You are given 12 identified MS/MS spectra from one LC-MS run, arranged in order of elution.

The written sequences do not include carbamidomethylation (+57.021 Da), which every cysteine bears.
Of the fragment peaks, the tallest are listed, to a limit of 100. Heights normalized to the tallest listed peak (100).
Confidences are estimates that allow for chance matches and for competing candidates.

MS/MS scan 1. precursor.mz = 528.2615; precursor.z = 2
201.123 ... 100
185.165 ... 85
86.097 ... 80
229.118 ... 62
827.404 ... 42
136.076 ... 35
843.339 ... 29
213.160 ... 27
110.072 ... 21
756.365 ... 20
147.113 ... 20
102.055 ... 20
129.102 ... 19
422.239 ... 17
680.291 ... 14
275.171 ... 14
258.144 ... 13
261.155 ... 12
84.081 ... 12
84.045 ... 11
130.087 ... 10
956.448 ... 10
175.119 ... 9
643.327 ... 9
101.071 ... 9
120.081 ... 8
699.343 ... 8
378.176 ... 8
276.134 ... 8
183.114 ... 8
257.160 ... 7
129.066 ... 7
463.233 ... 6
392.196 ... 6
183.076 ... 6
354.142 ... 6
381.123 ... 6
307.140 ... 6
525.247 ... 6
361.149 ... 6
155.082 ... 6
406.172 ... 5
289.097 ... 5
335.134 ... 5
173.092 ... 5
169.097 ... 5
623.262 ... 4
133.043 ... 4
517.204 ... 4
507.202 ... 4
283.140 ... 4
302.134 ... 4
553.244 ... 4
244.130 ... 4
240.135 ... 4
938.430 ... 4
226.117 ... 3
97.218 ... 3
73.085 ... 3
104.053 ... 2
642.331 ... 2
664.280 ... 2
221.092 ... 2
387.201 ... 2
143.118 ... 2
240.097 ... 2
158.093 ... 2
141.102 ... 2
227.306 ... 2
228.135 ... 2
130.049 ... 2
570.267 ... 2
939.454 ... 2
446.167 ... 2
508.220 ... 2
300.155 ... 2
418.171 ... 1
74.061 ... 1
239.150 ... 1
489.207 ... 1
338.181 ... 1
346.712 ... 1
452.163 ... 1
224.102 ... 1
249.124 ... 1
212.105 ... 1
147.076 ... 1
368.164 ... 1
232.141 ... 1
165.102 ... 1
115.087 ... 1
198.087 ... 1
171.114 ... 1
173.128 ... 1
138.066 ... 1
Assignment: VEAGGGYFQK
Certainty: firm
Competing matches: n/a
Fragment matches:
- y(1), 147.113
- y(2), 275.171
- y(3), 422.239
- y(6), 699.343
- y(7), 756.365
- y(8), 827.404
- y(9), 956.448
- b(2), 229.118
- b(3), 300.155
- y(1)-H2O, 129.102
- y(1)-NH3, 130.087
- y(2)-H2O, 257.160
- y(2)-NH3, 258.144
- y(9)-H2O, 938.430
- a(2), 201.123
- int(GGGY), 335.134
- immonium E-H2O, 84.045
- immonium K-NH3, 84.081
- immonium Q, 101.071
- immonium E, 102.055
- immonium F, 120.081
- immonium Y, 136.076

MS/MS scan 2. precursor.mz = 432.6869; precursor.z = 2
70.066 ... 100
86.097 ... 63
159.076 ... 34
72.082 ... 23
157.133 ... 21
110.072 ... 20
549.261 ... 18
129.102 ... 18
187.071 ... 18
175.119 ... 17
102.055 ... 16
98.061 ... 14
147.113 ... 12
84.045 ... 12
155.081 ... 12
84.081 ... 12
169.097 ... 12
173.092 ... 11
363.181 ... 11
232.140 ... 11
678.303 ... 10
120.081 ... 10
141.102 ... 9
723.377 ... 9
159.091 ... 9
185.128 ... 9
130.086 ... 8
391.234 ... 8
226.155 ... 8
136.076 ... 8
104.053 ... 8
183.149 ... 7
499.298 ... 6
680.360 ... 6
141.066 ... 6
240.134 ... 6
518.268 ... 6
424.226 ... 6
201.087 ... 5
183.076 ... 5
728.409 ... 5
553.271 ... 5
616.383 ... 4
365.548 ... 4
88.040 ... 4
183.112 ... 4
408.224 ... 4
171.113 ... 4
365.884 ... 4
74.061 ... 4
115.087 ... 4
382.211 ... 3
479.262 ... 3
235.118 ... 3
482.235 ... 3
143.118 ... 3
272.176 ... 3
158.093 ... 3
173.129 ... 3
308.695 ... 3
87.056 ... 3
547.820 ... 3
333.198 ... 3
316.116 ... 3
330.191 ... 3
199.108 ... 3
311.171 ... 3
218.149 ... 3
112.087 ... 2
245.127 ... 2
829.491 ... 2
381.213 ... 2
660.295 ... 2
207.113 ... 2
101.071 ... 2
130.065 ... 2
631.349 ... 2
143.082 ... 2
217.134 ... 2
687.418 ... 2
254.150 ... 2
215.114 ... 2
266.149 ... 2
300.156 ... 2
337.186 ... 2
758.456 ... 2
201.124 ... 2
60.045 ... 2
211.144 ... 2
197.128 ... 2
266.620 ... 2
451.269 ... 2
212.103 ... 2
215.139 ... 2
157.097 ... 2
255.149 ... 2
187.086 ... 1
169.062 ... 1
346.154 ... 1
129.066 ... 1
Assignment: DAEWMGR
Certainty: firm
Competing matches: n/a
Fragment matches:
- y(1), 175.119
- y(2), 232.140
- y(3), 363.181
- y(4), 549.261
- y(5), 678.303
- b(2), 187.071
- b(3), 316.116
- y(1)-NH3, 158.093
- y(2)-NH3, 215.114
- y(3)-NH3, 346.154
- y(4)-NH3++, 266.620
- y(5)-H2O, 660.295
- b(2)-H2O, 169.062
- a(1), 88.040
- a(2), 159.076
- immonium E-H2O, 84.045
- immonium E, 102.055
- immonium M, 104.053
- immonium R-NH3, 112.087
- immonium W, 159.091
Probable second peptide in the scan: EAPPAAAAPKPFK [z=3] - y(1) 147.113, b(2) 201.087, y(3) 391.234, y(5) 616.383, y(6) 687.418, y(7) 758.456, y(8) 829.491

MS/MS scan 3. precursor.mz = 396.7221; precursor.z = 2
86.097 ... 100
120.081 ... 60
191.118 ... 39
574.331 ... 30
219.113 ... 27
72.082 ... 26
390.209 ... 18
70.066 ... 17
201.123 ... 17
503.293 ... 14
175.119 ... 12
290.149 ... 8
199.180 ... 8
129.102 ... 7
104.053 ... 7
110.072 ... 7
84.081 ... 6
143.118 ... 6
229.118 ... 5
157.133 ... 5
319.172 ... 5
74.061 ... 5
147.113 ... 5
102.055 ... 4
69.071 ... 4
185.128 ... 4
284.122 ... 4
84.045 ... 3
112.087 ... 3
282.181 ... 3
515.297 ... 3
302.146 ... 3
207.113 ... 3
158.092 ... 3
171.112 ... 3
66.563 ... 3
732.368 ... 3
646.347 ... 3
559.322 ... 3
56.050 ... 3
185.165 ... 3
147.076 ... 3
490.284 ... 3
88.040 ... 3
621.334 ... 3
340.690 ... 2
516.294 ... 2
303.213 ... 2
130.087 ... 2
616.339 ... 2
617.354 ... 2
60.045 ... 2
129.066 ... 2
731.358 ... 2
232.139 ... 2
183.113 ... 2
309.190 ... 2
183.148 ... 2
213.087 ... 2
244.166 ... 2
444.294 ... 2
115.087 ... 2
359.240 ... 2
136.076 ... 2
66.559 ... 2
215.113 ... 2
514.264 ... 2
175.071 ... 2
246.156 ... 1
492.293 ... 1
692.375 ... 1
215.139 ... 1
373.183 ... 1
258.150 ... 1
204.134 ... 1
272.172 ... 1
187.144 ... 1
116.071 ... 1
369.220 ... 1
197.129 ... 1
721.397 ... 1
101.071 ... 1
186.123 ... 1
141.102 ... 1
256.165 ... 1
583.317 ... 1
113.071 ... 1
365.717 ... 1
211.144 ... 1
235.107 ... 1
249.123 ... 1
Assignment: AFALASGR
Certainty: firm
Competing matches: n/a
Fragment matches:
- y(1), 175.119
- y(2), 232.139
- y(3), 319.172
- y(4), 390.209
- y(5), 503.293
- y(6), 574.331
- y(7), 721.397
- b(2), 219.113
- b(3), 290.149
- y(1)-NH3, 158.092
- y(2)-NH3, 215.113
- y(3)-NH3, 302.146
- y(4)-NH3, 373.183
- a(2), 191.118
- int(AL-CO), 157.133
- int(AL), 185.128
- int(ALA), 256.165
- immonium S, 60.045
- immonium L/I, 86.097
- immonium R-NH3, 112.087
- immonium F, 120.081

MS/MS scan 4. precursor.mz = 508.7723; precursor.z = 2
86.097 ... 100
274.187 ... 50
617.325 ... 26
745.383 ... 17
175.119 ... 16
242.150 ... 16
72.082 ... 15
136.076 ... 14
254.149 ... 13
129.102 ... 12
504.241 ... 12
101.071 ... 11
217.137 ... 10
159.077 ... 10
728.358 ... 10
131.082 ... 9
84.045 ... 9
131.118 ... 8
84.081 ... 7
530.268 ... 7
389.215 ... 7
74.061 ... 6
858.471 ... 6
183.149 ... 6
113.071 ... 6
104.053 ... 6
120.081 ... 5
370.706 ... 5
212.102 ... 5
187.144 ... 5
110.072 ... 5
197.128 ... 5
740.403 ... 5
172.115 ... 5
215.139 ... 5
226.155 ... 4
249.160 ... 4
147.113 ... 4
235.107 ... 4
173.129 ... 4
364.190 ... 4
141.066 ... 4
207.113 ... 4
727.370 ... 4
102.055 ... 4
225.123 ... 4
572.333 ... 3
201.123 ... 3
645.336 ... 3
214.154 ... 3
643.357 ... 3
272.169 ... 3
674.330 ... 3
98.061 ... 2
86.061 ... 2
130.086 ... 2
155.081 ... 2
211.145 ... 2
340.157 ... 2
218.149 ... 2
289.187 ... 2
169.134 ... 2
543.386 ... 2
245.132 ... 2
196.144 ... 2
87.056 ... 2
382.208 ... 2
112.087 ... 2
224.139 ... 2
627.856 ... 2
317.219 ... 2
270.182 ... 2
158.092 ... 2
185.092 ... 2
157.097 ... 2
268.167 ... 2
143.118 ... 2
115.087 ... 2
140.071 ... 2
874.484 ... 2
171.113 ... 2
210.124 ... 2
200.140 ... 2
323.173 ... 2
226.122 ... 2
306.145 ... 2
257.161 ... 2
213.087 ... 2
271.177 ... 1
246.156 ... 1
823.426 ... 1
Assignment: GTLQLDDVR
Certainty: firm
Competing matches: n/a
Fragment matches:
- y(1), 175.119
- y(2), 274.187
- y(3), 389.215
- y(4), 504.241
- y(5), 617.325
- y(6), 745.383
- y(7), 858.471
- b(2), 159.077
- y(1)-NH3, 158.092
- y(2)-NH3, 257.161
- y(6)-H2O, 727.370
- y(6)-NH3, 728.358
- y(6)-H2O++, 364.190
- b(2)-H2O, 141.066
- b(3)-H2O, 254.149
- b(4)-H2O, 382.208
- a(2), 131.082
- int(TL-CO), 187.144
- int(TL-H2O), 197.128
- int(LQ-CO), 214.154
- int(TL), 215.139
- int(LQ), 242.150
- immonium V, 72.082
- immonium T, 74.061
- immonium Q-NH3, 84.045
- immonium L/I, 86.097
- immonium Q, 101.071
- immonium R-NH3, 112.087

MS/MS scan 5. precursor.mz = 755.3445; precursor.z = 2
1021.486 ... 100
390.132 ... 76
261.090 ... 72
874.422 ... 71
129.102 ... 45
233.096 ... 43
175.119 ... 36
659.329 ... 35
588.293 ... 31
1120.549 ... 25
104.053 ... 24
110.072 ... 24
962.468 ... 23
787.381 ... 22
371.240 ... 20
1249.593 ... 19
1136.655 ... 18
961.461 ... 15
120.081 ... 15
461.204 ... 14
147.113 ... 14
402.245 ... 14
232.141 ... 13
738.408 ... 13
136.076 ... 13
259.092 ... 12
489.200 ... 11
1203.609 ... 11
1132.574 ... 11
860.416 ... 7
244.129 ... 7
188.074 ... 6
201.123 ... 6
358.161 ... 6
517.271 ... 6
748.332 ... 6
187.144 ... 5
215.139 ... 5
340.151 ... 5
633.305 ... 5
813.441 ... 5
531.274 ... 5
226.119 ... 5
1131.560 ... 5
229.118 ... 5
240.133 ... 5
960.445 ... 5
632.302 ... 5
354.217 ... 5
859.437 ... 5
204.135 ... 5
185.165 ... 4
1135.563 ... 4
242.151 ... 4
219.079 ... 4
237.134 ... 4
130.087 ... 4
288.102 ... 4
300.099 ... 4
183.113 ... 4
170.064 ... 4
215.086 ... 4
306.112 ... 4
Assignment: MEEVFSQAGCPVR
Certainty: firm
Competing matches: n/a
Fragment matches:
- y(1), 175.119
- y(3), 371.240
- y(4), 531.274
- y(5), 588.293
- y(6), 659.329
- y(7), 787.381
- y(8), 874.422
- y(9), 1021.486
- y(10), 1120.549
- y(11), 1249.593
- b(2), 261.090
- b(3), 390.132
- b(4), 489.200
- y(3)-NH3, 354.217
- a(2), 233.096
- a(4), 461.204
- int(EV-CO), 201.123
- int(EV), 229.118
- int(EE), 259.092
- int(EEV-H2O), 340.151
- int(EEV), 358.161
- immonium M, 104.053
- immonium F, 120.081

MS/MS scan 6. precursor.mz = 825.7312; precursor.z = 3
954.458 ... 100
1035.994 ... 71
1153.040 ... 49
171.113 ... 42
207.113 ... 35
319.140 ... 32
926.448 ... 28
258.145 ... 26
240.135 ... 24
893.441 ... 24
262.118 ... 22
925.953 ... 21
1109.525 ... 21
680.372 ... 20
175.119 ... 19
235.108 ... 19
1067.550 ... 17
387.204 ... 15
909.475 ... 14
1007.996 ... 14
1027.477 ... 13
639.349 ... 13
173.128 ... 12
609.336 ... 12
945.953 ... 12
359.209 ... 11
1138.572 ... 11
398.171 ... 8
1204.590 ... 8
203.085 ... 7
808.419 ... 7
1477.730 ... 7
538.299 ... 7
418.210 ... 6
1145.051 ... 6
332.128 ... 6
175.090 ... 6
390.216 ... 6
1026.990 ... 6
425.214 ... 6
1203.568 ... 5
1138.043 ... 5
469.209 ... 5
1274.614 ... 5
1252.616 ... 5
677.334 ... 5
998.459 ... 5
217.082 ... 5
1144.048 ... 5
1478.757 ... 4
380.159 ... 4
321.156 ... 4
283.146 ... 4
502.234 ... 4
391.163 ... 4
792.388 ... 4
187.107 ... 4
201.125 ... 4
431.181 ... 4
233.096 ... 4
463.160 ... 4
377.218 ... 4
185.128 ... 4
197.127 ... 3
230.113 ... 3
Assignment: AVSFYGGCRPQNAGTTQAALSYR
Certainty: firm
Competing matches: n/a
Fragment matches:
- y(1), 175.119
- y(3), 425.214
- y(4), 538.299
- y(5), 609.336
- y(6), 680.372
- y(8), 909.475
- y(10), 1067.550
- y(11), 1138.572
- y(12), 1252.616
- y(14), 1477.730
- y(17)++, 925.953
- y(18)++, 954.458
- y(19)++, 1035.994
- y(20)++, 1109.525
- y(21)++, 1153.040
- b(2), 171.113
- b(3), 258.145
- b(9), 998.459
- y(2)-NH3, 321.156
- y(18)-NH3++, 945.953
- y(19)-H2O++, 1026.990
- y(19)-NH3++, 1027.477
- y(21)-H2O++, 1144.048
- b(3)-H2O, 240.135
- b(4)-H2O, 387.204
- int(LS-CO), 173.128
- int(AL), 185.128
- int(VS), 187.107
- int(LS), 201.125
- int(SF-CO), 207.113
- int(TQ), 230.113
- int(SF), 235.108
- int(SFY-H2O), 380.159
- int(SFY), 398.171
- int(GGCR), 431.181
- y(17)++ M+1, 926.448

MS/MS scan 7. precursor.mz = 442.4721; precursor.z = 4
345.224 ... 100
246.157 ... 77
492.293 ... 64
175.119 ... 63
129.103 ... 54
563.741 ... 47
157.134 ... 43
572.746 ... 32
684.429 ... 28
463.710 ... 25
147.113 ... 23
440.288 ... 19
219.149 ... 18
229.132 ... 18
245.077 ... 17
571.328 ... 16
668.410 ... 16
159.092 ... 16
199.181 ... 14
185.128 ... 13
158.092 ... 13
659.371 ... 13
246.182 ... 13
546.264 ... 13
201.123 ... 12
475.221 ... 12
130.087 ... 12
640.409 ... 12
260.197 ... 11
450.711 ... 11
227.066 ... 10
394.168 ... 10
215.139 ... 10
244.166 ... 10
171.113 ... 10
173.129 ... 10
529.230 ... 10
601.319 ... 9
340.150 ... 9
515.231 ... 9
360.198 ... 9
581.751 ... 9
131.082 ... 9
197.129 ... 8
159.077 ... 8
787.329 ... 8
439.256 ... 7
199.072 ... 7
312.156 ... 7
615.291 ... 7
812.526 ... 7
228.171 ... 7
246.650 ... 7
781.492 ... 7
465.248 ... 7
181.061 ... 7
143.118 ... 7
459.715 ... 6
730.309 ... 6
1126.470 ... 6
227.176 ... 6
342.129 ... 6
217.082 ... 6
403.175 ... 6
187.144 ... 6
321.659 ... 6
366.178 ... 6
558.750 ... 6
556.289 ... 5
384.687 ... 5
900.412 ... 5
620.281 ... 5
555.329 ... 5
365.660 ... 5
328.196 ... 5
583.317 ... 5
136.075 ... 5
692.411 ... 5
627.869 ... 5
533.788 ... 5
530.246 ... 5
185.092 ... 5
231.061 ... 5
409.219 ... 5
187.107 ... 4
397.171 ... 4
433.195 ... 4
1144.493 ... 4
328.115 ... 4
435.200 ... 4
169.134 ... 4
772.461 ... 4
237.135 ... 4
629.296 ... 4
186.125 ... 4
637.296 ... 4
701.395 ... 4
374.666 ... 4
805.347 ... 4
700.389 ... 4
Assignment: EDLGPTHHGMSLFVAR
Certainty: good
Competing matches: n/a
Fragment matches:
- y(1), 175.119
- y(2), 246.157
- y(3), 345.224
- y(4), 492.293
- y(4)++, 246.650
- y(6), 692.411
- b(2), 245.077
- b(11)++, 581.751
- y(1)-NH3, 158.092
- y(2)-NH3, 229.132
- y(3)-NH3, 328.196
- b(2)-H2O, 227.066
- b(3)-H2O, 340.150
- b(4)-H2O, 397.171
- b(8)-H2O++, 435.200
- b(9)-H2O++, 463.710
- b(10)-H2O++, 529.230
- b(11)-H2O, 1144.493
- b(11)-H2O++, 572.746
- a(2), 217.082
- int(THHG), 433.195
- int(PTHHG), 530.246

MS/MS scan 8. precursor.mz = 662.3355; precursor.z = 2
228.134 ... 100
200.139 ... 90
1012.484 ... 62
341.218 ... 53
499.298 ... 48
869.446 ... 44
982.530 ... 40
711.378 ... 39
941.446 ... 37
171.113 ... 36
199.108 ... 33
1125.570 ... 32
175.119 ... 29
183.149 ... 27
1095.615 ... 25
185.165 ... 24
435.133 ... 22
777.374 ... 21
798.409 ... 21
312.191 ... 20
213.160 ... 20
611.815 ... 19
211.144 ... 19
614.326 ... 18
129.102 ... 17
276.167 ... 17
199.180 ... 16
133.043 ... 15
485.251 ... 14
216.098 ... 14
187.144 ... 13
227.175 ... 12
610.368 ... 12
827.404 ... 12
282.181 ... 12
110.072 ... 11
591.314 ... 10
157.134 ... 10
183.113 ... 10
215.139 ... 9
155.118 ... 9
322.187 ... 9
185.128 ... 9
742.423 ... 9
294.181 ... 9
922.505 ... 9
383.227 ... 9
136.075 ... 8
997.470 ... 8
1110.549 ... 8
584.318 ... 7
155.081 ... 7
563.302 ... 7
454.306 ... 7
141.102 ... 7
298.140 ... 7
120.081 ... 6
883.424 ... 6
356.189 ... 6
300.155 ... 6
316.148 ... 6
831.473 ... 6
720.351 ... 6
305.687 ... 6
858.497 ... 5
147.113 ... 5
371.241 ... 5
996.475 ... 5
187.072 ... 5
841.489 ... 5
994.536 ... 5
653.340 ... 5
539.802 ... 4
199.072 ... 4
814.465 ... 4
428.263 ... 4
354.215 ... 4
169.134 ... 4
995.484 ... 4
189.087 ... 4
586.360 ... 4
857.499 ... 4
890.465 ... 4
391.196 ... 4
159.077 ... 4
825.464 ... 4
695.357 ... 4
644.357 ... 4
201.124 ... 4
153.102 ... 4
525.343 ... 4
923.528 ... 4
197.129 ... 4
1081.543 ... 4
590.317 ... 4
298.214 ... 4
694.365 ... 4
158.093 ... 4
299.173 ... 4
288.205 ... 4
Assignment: TPLANDQVYFR
Certainty: firm
Competing matches: n/a
Fragment matches:
- y(1), 175.119
- y(2), 322.187
- y(3), 485.251
- y(4), 584.318
- y(6), 827.404
- y(7), 941.446
- y(8), 1012.484
- y(9), 1125.570
- y(10)++, 611.815
- b(2), 199.108
- b(3), 312.191
- b(4), 383.227
- y(1)-NH3, 158.093
- y(5)-NH3, 695.357
- b(3)-H2O, 294.181
- a(2), 171.113
- int(PLA), 282.181
- int(LAN), 299.173
- int(QVY), 391.196
- immonium F, 120.081
- immonium Y, 136.075

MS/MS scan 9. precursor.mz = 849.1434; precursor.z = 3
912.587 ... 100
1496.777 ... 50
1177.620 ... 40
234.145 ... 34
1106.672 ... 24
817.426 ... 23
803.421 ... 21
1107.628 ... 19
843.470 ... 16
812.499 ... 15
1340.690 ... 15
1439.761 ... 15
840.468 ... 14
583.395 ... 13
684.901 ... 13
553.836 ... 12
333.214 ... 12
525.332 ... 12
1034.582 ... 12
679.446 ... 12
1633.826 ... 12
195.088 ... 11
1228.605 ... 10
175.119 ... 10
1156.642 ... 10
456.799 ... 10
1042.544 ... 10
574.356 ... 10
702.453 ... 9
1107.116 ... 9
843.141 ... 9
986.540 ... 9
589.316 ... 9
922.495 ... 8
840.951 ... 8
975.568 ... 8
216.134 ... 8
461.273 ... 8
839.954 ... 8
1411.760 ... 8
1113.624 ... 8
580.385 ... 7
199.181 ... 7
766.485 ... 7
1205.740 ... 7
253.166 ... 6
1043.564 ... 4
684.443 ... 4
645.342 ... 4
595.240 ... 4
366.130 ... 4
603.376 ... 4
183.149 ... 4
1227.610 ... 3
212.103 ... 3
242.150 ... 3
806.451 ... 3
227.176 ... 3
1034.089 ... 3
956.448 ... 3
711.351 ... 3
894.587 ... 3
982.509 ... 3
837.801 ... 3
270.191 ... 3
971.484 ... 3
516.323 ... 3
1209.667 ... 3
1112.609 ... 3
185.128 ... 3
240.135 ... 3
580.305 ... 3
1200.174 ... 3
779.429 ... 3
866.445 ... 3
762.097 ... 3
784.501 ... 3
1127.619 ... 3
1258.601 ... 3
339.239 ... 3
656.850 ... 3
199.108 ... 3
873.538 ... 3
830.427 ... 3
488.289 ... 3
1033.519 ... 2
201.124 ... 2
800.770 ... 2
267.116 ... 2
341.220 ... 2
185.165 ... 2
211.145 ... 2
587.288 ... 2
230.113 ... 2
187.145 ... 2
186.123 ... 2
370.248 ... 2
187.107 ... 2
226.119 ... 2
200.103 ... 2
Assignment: LRSLITQYSDYVGHPIKLQVSK
Certainty: firm
Competing matches: n/a
Fragment matches:
- y(2), 234.145
- y(3), 333.214
- y(4), 461.273
- y(5), 574.356
- y(6), 702.453
- y(8), 912.587
- y(8)++, 456.799
- y(9)++, 525.332
- y(10), 1106.672
- y(10)++, 553.836
- y(11), 1205.740
- y(11)++, 603.376
- y(12)++, 684.901
- b(2), 270.191
- b(5), 583.395
- b(6), 684.443
- b(7), 812.499
- b(8), 975.568
- b(8)++, 488.289
- b(10), 1177.620
- b(10)++, 589.316
- b(11), 1340.690
- b(12), 1439.761
- b(13), 1496.777
- b(14), 1633.826
- b(14)++, 817.426
- b(16)++, 922.495
- b(17)++, 986.540
- b(19)++, 1107.116
- b(20)++, 1156.642
- b(21)++, 1200.174
- y(2)-H2O, 216.134
- y(8)-H2O, 894.587
- y(9)-H2O++, 516.323
- b(2)-NH3, 253.166
- b(10)-H2O++, 580.305
- b(18)-H2O++, 1034.089
- b(18)-NH3++, 1034.582
- a(7), 784.501
- a(12), 1411.760
- p-H2O+++, 843.141
- p-NH3+++, 843.470
- int(PI-CO), 183.149
- int(VS), 187.107
- int(GH), 195.088
- int(LI-CO), 199.181
- int(SL), 201.124
- int(PI), 211.145
- int(TQ-H2O), 212.103
- int(LI), 227.176
- int(TQ), 230.113
- int(LQ), 242.150
- int(PIK), 339.239
- int(LQV), 341.220
- int(YSD), 366.130
- int(KLQ), 370.248
- int(PIKLQ), 580.385

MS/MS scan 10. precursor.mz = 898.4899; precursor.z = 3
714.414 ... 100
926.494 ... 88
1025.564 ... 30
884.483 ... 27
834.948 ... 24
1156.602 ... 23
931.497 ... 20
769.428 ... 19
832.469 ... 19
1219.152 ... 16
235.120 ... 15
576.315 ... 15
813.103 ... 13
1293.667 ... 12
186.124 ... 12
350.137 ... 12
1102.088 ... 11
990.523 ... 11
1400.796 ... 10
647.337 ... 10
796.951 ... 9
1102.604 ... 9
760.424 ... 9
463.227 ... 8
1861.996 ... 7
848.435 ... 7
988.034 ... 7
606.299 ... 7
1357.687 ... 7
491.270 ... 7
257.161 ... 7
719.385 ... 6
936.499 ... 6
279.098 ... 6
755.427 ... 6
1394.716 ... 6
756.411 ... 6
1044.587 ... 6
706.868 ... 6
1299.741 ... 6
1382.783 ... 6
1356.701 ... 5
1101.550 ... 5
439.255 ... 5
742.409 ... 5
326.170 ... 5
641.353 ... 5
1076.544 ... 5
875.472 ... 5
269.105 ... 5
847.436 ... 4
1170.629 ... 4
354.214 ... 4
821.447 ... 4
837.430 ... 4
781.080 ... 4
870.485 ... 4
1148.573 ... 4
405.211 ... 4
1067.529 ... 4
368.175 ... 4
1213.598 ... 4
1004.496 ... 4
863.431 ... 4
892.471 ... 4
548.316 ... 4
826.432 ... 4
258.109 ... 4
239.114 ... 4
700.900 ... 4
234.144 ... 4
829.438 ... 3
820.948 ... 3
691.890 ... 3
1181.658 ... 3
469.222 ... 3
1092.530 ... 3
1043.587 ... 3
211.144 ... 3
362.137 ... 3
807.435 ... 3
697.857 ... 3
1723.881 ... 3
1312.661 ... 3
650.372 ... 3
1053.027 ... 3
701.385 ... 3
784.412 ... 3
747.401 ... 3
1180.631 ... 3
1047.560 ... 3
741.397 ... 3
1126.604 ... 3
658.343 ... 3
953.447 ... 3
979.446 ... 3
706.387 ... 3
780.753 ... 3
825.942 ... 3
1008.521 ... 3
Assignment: AGKPHDLLPLSGLTHMVPDPLVTER
Certainty: firm
Competing matches: n/a
Fragment matches:
- y(3), 405.211
- y(6), 714.414
- y(7), 829.438
- y(8), 926.494
- y(9), 1025.564
- y(10), 1156.602
- y(11), 1293.667
- y(11)++, 647.337
- y(12), 1394.716
- y(12)++, 697.857
- y(15)++, 826.432
- y(17), 1861.996
- y(17)++, 931.497
- y(18)++, 988.034
- y(19)++, 1044.587
- y(20)++, 1102.088
- y(21)++, 1170.629
- y(22)++, 1219.152
- y(22)+++, 813.103
- b(3), 257.161
- b(4), 354.214
- b(5), 491.270
- b(6), 606.299
- b(7), 719.385
- b(8), 832.469
- b(13), 1299.741
- b(13)++, 650.372
- b(14), 1400.796
- b(14)++, 700.900
- b(15)++, 769.428
- b(16)++, 834.948
- b(17)++, 884.483
- b(19)++, 990.523
- b(14)-H2O, 1382.783
- b(14)-H2O++, 691.890
- b(15)-H2O++, 760.424
- b(16)-H2O++, 825.942
- b(17)-H2O++, 875.472
- int(GK), 186.124
- int(LP), 211.144
- int(PH), 235.120
- int(TH), 239.114
- int(HM), 269.105
- int(DPL), 326.170
- int(HMV), 368.175
- int(DLLP), 439.255
- int(PHDL), 463.227
- int(THMV), 469.222
- int(PHDLL), 576.315

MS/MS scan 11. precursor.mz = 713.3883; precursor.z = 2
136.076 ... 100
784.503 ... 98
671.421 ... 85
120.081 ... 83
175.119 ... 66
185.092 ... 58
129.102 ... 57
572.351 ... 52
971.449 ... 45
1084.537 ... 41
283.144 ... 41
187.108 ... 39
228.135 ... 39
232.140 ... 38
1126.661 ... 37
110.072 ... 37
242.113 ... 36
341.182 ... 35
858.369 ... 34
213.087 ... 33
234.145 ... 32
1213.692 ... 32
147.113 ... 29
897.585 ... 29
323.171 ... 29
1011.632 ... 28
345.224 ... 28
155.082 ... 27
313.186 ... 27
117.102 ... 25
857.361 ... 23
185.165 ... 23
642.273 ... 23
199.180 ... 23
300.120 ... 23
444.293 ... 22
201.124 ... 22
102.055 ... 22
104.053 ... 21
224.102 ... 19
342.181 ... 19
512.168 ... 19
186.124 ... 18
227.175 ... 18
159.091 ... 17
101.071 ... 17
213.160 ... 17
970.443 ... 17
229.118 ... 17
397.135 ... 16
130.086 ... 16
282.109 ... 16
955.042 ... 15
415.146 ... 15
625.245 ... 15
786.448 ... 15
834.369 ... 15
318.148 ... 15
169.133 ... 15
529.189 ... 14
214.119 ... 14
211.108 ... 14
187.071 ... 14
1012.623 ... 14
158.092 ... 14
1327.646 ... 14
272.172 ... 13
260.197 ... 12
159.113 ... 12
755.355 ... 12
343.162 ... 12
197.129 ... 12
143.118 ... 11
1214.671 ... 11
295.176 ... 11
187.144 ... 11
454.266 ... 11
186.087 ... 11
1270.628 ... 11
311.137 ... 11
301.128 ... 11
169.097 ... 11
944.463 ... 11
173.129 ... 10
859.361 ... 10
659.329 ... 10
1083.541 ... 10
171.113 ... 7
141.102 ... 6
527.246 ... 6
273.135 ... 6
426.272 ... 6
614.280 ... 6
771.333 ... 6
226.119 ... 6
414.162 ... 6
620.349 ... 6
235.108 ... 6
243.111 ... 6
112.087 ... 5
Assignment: DPSDNLLVQVLGR
Certainty: firm
Competing matches: n/a
Fragment matches:
- y(1), 175.119
- y(2), 232.140
- y(3), 345.224
- y(4), 444.293
- y(5), 572.351
- y(6), 671.421
- y(7), 784.503
- y(8), 897.585
- y(9), 1011.632
- y(10), 1126.661
- y(11), 1213.692
- b(2), 213.087
- b(3), 300.120
- b(4), 415.146
- b(5), 529.189
- b(6), 642.273
- b(7), 755.355
- y(1)-NH3, 158.092
- b(3)-H2O, 282.109
- b(4)-H2O, 397.135
- b(5)-NH3, 512.168
- b(6)-NH3, 625.245
- a(2), 185.092
- a(6), 614.280
- int(DNL), 343.162
- int(PSDN), 414.162
- int(PSDNL), 527.246
- immonium Q, 101.071
- immonium R-NH3, 112.087

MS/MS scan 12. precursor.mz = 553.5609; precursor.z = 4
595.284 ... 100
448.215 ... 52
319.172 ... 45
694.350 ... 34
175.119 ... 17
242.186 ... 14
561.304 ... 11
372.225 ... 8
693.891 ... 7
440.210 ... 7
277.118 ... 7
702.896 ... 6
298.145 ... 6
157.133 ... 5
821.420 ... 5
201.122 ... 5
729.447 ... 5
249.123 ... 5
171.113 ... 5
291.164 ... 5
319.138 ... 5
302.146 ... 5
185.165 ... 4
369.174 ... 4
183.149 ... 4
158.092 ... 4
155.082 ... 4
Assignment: LKGFDPYKLAVATLVFEGSR
Certainty: good
Competing matches: n/a
Fragment matches:
- y(1), 175.119
- y(3), 319.172
- y(4), 448.215
- y(5), 595.284
- y(5)++, 298.145
- y(6), 694.350
- b(2), 242.186
- b(5), 561.304
- b(7), 821.420
- b(13)++, 702.896
- y(1)-NH3, 158.092
- y(3)-NH3, 302.146
- b(13)-H2O++, 693.891
- int(AV), 171.113
- int(FE-CO), 249.123
- int(FE), 277.118

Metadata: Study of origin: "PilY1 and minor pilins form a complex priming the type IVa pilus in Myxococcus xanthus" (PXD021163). Derived from Myxococcus xanthus DK 1622. Conditions of this sample: strain: DK1622 derivative. The peptides result from digestion with trypsin. The mass spectrometer was Q Exactive.